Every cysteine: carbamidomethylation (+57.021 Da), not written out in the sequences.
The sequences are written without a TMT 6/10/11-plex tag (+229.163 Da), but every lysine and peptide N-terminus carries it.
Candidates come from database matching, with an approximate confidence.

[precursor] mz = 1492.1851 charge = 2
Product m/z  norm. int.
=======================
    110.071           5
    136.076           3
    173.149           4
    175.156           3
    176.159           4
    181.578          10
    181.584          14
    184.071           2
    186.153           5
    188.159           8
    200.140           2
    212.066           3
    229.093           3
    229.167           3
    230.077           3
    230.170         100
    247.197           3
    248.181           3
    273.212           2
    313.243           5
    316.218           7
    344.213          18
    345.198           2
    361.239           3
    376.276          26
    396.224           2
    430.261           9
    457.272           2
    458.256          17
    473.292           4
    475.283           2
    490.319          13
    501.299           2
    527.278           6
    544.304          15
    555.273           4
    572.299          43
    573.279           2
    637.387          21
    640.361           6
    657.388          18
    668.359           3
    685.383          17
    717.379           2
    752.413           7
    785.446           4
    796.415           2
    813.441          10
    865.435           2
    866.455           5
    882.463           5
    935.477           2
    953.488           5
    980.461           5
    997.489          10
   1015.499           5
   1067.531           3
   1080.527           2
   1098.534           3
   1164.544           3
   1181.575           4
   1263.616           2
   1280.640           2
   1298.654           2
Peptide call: NNNIQSDT[+79.9663]LS[+79.9663]VNINNSNDFNK, probability 0.80; NNNIQS[+79.9663]DTLS[+79.9663]VNINNSNDFNK, probability 0.20
The peaks do not settle the modification site.
Source protein: Basal complex transmembrane protein 1 (PF3D7_0611600, C6KSW1); Residues: 7-27
Labelled peaks for the leading candidate: 229.093 internal NN; 230.077 internal ND; 230.170 whole tag; 316.218 a1; 344.213 b1; 376.276 y1; 430.261 a2; 458.256 b2; 473.292 y2-NH3; 490.319 y2; 544.304 a3; 555.273 b3-NH3; 572.299 b3; 637.387 y3; 657.388 a4; 668.359 b4-NH3; 685.383 b4; 752.413 y4; 785.446 a5; 796.415 b5-NH3; 813.441 b5; 866.455 y5; 882.463 b6-H2O; 935.477 y6-H2O; 953.488 y6; 997.489 b7-H2O; 1015.499 b7; 1067.531 y7; 1098.534 b8-H3PO4; 1164.544 y8-NH3; 1181.575 y8

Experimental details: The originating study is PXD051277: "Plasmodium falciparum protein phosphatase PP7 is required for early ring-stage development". The biological source of the sample is Plasmodium falciparum 3D7. Experimental condition: strain: 3D7 DiCre PP7-HA:loxP; material: schizonts (saponin-lysed parasite pellet); medium: RPMI 1640 with Albumax II in human erythrocytes; extract: SMOAC phosphopeptide enrichment, basic reversed-phase fractionation; tmt channels: vehicle (DMSO) vs rapamycin-induced PP7 disruption, 5 each; fraction: fraction 4. Digestion protease: trypsin. The spectra come from Orbitrap Eclipse, and fragmentation was by HCD.